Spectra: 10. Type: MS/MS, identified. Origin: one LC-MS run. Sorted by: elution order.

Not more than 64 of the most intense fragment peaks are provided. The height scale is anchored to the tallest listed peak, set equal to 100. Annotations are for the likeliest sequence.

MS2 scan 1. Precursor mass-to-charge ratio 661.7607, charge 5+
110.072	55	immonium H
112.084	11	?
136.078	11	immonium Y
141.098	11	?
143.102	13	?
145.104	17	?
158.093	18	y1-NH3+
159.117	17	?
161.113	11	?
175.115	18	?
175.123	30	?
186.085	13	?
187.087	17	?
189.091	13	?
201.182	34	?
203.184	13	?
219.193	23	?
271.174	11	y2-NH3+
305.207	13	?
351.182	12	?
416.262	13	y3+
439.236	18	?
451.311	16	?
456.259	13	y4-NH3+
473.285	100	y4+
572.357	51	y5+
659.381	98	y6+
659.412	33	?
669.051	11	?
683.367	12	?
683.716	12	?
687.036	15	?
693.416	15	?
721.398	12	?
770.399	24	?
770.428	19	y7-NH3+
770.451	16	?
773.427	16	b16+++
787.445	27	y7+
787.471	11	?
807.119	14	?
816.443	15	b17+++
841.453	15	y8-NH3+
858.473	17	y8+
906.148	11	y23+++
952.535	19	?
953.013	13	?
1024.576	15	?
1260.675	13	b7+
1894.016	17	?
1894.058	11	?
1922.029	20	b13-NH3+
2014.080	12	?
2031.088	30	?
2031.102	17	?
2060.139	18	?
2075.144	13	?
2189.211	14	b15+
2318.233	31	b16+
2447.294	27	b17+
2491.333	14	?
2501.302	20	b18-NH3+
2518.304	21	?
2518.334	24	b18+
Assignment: [iTRAQ8plex]-RQNHTYRPNRPLTHIEEAQSVGQLR (very likely)
Share of listed intensity explained: 49%
Precursor neutral mass: 3303.767 Da
Order not fixed by the main ion series: R1-Q2, N3-R7, P8-I15, Q23-R25

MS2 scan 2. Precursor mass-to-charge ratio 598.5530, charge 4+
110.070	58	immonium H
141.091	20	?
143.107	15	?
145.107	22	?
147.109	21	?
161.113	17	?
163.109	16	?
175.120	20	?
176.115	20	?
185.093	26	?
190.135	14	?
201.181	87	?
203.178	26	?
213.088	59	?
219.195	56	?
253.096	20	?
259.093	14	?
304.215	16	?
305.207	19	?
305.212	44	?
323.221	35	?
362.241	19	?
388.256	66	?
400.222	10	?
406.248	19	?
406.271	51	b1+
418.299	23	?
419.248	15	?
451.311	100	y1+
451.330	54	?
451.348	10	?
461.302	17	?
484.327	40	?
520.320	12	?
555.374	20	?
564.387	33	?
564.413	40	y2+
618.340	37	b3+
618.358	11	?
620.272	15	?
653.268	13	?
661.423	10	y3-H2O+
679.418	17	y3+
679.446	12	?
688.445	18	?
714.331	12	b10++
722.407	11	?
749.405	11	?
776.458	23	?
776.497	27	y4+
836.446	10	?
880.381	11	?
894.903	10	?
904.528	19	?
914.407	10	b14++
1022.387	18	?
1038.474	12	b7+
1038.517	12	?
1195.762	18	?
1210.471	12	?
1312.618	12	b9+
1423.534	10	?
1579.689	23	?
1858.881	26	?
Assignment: [iTRAQ8plex]-TPDMSAMHHDTSPDLK[iTRAQ8plex] (near certain)
Share of listed intensity explained: 25%
Precursor neutral mass: 2390.183 Da
Order not fixed by the main ion series: P2-D3, M4-M7, T11-S12

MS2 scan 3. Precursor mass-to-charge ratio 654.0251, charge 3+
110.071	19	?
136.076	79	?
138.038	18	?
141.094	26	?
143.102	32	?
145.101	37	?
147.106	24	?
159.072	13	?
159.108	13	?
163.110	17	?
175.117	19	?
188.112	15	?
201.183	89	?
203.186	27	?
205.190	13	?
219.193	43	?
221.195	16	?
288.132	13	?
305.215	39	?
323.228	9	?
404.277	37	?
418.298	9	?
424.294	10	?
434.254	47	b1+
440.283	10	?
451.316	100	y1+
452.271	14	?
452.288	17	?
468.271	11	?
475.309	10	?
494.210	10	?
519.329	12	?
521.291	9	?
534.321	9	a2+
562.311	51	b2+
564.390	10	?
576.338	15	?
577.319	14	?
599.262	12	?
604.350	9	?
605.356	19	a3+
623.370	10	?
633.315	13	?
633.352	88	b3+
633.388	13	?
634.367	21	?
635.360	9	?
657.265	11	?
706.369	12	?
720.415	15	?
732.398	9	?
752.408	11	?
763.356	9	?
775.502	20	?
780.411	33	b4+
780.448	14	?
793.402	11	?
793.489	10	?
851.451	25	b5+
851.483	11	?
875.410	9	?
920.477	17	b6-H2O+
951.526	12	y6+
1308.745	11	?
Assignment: [iTRAQ8plex]-EQAFASASADNIK[iTRAQ8plex] (near certain)
Share of listed intensity explained: 29%
Precursor neutral mass: 1959.053 Da
Order not fixed by the main ion series: S6-A7, S8-I12

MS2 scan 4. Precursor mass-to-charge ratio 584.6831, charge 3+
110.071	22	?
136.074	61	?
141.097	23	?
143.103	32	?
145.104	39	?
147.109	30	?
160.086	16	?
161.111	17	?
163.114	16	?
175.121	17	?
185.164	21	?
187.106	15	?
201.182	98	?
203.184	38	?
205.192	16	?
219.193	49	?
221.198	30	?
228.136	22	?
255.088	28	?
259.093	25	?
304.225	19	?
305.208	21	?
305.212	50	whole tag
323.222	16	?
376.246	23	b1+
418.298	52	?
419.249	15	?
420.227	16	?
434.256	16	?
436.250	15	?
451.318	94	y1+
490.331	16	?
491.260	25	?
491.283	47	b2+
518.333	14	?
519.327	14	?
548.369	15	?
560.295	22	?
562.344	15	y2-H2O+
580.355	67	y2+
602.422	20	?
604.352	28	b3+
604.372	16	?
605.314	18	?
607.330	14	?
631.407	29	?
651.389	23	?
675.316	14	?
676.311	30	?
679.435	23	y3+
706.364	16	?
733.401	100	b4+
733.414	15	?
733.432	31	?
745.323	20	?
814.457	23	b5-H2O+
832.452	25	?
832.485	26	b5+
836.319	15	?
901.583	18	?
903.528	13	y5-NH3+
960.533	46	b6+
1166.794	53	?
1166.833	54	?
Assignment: [iTRAQ8plex]-ADLEVQLVEK[iTRAQ8plex] (near certain)
Share of listed intensity explained: 30%
Precursor neutral mass: 1751.027 Da
Order not fixed by the main ion series: none

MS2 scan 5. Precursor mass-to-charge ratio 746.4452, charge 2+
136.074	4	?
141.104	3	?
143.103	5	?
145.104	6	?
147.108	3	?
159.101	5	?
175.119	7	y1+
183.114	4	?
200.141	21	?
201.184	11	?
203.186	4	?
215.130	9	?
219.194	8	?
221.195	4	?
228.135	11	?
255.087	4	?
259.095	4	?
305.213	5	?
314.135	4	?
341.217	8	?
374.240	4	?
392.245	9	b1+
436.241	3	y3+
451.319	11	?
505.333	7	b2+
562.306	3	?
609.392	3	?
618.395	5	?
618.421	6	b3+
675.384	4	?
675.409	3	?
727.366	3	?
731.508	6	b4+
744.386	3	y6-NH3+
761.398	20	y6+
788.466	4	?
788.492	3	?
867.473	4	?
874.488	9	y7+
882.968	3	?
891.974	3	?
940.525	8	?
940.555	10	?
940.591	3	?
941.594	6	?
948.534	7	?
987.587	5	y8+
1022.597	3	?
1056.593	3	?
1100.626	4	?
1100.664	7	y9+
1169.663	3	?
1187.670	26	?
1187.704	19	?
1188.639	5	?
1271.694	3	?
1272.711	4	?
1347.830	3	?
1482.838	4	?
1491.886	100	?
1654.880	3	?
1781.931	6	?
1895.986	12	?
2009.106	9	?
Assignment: [iTRAQ8plex]-SLILPVENFR (very likely)
Share of listed intensity explained: 17%
Precursor neutral mass: 1490.876 Da
Order not fixed by the main ion series: P5-E7, N8-F9

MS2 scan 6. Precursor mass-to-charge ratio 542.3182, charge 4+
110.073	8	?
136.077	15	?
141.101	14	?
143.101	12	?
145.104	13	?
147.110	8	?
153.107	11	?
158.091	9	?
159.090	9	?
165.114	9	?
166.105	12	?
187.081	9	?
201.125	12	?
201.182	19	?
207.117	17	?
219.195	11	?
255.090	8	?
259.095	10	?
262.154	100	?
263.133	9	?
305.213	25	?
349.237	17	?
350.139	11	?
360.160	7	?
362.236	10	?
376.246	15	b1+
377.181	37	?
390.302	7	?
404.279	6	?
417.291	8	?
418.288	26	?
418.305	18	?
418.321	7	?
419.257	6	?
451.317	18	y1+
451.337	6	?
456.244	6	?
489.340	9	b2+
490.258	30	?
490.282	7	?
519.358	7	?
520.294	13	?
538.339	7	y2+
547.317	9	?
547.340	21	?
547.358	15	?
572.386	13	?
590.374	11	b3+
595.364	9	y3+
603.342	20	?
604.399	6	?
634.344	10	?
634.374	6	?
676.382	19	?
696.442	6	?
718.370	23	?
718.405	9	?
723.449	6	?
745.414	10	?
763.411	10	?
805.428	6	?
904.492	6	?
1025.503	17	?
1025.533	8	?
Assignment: [iTRAQ8plex]-AITILSENNPLTGSK[iTRAQ8plex] (very likely)
Share of listed intensity explained: 8%
Precursor neutral mass: 2165.244 Da
Order not fixed by the main ion series: I4-T12

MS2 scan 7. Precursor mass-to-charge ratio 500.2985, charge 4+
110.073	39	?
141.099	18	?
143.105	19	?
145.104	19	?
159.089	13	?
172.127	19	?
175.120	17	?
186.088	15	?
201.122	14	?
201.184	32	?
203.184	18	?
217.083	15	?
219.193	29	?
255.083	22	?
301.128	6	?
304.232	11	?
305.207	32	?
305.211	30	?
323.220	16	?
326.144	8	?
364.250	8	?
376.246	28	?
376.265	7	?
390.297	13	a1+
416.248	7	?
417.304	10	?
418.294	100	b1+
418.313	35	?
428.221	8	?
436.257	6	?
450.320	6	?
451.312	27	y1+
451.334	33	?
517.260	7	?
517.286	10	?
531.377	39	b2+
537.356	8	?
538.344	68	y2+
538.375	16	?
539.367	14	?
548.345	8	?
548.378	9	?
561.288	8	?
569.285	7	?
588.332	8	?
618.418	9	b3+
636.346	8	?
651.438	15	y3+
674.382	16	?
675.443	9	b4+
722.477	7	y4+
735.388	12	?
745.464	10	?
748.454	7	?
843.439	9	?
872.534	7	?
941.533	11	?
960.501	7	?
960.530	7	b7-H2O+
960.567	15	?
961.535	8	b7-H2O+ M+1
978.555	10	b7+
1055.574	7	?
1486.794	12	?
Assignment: [iTRAQ8plex]-LLSGSESLANALSK[iTRAQ8plex] (near certain)
Share of listed intensity explained: 29%
Precursor neutral mass: 1997.165 Da
Order not fixed by the main ion series: S5-S7, L8-N10

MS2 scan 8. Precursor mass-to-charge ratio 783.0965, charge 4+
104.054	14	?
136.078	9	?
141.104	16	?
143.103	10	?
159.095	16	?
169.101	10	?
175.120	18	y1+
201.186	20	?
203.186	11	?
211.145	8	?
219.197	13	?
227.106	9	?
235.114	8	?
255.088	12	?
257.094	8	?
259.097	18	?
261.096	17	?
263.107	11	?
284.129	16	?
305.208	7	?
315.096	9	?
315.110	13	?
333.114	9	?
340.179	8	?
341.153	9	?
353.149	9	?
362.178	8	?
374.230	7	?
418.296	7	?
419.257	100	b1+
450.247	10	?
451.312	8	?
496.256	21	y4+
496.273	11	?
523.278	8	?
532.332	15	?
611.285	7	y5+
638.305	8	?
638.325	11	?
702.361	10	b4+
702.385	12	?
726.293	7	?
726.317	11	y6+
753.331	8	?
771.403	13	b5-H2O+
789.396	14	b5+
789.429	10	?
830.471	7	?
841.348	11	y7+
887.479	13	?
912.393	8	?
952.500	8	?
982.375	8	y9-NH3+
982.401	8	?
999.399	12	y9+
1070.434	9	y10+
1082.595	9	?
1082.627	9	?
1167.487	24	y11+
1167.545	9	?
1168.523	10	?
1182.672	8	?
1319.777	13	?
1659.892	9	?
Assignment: [iTRAQ8plex]-NPADSVFDFSNDDSFPASADDDSSFR (very likely)
Share of listed intensity explained: 33%
Precursor neutral mass: 3128.357 Da
Order not fixed by the main ion series: P2-D4, V6-F15, S18-A19, S23-F25

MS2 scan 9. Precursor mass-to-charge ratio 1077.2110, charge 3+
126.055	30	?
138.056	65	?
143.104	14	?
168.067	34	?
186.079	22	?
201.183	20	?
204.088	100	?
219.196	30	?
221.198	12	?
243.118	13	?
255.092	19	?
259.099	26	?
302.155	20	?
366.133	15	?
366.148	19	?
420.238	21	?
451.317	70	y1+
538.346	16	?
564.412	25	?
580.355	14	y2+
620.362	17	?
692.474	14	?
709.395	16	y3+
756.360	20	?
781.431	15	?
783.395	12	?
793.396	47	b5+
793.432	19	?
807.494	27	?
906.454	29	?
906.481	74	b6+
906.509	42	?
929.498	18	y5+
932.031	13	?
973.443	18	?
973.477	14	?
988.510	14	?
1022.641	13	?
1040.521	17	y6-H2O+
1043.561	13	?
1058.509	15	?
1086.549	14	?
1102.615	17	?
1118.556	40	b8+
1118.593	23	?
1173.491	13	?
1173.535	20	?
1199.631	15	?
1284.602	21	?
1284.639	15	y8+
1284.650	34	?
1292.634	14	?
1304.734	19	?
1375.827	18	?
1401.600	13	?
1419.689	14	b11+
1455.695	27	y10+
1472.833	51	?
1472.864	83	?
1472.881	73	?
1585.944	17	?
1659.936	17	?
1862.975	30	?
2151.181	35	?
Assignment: [iTRAQ8plex]-GTNTDIPDPFGLEIGNPEEGYEEK[iTRAQ8plex] (very likely)
Share of listed intensity explained: 21%
Precursor neutral mass: 3228.611 Da
Order not fixed by the main ion series: G1-D5, P7-D8, P9-G11, L12-I14, G15-N16, P17-E19, G20-Y21

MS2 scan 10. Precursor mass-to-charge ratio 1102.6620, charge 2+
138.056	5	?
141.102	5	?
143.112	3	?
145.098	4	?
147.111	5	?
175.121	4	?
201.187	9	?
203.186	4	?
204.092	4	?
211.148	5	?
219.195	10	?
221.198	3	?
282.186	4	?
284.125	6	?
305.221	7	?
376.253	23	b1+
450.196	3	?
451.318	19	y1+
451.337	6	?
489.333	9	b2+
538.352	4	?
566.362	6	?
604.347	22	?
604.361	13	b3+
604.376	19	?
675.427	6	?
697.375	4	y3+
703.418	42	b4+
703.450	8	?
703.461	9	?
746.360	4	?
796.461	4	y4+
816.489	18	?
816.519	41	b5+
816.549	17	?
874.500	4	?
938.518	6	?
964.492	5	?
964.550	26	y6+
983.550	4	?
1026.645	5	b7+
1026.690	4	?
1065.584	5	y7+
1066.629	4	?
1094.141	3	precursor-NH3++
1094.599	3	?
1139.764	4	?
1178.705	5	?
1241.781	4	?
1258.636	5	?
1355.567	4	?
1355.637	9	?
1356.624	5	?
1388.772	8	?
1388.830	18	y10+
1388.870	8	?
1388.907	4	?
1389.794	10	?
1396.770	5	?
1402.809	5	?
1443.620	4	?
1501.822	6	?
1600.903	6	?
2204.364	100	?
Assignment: [iTRAQ8plex]-AIDVIPLLTPAVMDK[iTRAQ8plex] (near certain)
Share of listed intensity explained: 34%
Precursor neutral mass: 2203.309 Da
Order not fixed by the main ion series: P6-L7, P10-A11, M13-D14

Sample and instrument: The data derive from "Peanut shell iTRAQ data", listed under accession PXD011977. Species: Arachis hypogaea. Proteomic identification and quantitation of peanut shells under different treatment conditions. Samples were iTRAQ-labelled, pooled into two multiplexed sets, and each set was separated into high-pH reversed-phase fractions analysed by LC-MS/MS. Experimental condition: run type: fraction series; material: shell; extract: high-pH reversed-phase peptide fraction; itraq channels: mixed treatment conditions. The proteins had been digested by trypsin. The mass spectrometer was TripleTOF 5600.